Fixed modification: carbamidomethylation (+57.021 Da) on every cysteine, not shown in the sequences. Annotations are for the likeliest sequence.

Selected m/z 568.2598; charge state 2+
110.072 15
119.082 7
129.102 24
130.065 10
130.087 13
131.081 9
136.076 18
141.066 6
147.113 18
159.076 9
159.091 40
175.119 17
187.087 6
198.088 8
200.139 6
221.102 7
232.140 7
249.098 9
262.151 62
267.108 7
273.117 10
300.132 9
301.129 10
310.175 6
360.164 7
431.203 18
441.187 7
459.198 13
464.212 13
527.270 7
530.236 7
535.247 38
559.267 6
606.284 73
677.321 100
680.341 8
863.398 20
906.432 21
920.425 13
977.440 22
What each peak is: y1 at 175.119 | y2 at 262.151 | y4 at 464.212 | y5 at 535.247 | y6 at 606.284 | y7 at 677.321 | y8 at 863.398 | y9 at 920.425 | y10 at 977.440 | b2 at 159.076 | b4 at 273.117 | b5 at 459.198 | b6 at 530.236 | b2-H2O at 141.066 | b3-H2O at 198.088 | b5-H2O at 441.187 | a2 at 131.081 | a5 at 431.203 | int. GGW at 301.129 | Imm-W at 159.091
Peptide matches:
  ASGGWAAASDSR	0.99
Mods: none
Molecular formula: C46H70N16O18
Calculated monoisotopic mass: 1134.5054 Da
Error: -0.3 ppm
Intensity explained: 70%
Bonds covered: 9 of 11
Protein match: Glutathione hydrolase 1 proenzyme (Ggt1, Q60928)

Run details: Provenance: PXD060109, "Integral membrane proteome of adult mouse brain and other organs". The sample is from Mus musculus. The sample: genotype: wild type; material: kidney; extract: integral membrane fraction (carbonate-extracted); time: adult. The peptides come from proteins digested with trypsin.